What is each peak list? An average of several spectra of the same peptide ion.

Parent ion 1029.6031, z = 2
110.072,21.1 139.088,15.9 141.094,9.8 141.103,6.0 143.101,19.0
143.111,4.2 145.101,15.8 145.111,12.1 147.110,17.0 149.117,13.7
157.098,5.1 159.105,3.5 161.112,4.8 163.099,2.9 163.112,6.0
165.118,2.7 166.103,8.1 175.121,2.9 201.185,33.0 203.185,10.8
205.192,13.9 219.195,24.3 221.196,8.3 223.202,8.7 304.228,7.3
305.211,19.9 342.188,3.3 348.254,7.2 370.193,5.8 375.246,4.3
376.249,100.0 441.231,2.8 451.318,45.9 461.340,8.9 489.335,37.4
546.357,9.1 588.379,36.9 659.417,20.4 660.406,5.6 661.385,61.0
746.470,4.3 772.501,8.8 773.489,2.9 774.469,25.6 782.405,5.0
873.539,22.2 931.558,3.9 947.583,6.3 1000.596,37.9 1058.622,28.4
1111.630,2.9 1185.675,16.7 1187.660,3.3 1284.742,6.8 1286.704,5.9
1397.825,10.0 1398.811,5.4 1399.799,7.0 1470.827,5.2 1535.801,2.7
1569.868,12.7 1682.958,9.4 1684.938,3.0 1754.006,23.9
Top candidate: [iTRAQ8plex]-AIGDIVGQPMLAHK[iTRAQ8plex] (firm, 99%)
Chemical formula: C78[13C]14H156N24[15N]2O24S
Monoisotopic mass: 2057.1917 Da
Share of listed intensity explained: 65%
Cleavages seen: 11 of 13
Protein match: Dihydrolipoyl dehydrogenase (lpdA, P0A9P0)
Order not shown by the fragments: G7-Q8, P9-M10
Assignments: 110.072 (imm. H), 157.098 (VG internal), 305.211 (whole tag), 342.188 (PML internal), 348.254 (a1), 376.249 (b1), 451.318 (y1), 461.340 (a2), 489.335 (b2), 546.357 (b3), 588.379 (y2), 659.417 (y3), 661.385 (b4), 746.470 (a5), 772.501 (y4), 774.469 (b5), 873.539 (b6), 1000.596 (y6), 1058.622 (b8), 1111.630 (y7-NH3), 1185.675 (y8), 1284.742 (y9), 1286.704 (b10), 1397.825 (y10), 1398.811 (y10 M+1), 1399.799 (b11), 1470.827 (b12), 1569.868 (y12), 1682.958 (y13)

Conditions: The sample originates from Escherichia coli. The fragmentation method was HCD.